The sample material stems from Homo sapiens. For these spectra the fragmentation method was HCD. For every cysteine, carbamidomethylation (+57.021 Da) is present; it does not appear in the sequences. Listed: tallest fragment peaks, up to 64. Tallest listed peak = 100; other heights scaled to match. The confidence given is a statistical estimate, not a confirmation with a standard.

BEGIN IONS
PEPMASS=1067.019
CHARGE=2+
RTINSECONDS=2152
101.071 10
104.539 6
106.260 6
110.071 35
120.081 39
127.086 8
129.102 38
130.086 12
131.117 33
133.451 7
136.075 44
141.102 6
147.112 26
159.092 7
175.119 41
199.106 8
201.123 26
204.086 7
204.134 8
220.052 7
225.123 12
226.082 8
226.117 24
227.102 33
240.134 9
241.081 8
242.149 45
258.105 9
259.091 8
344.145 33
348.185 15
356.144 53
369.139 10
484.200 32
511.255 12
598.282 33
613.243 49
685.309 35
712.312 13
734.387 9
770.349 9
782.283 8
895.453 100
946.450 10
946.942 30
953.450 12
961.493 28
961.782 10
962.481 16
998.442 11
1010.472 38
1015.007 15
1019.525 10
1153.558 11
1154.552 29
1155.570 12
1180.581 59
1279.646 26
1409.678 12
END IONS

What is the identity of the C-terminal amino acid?
K = lysine.

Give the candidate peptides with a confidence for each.
- LQPEEQEVGIDPLSSYSNK	0.99

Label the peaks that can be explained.
147.112: y1, 348.185: y3, 511.255: y4, 598.282: y5, 685.309: y6, 895.453: y8, 1180.581: y11, 1279.646: y12, 946.450: y17++, 242.149: b2, 953.450: b8, 1010.472: b9, 129.102: y1-H2O, 130.086: y1-NH3, 225.123: b2-NH3, 356.144: internal PEE, 484.200: internal QPEE, 613.243: internal PEEQE, 712.312: internal PEEQEV, 101.071: immonium Q, 136.075: immonium Y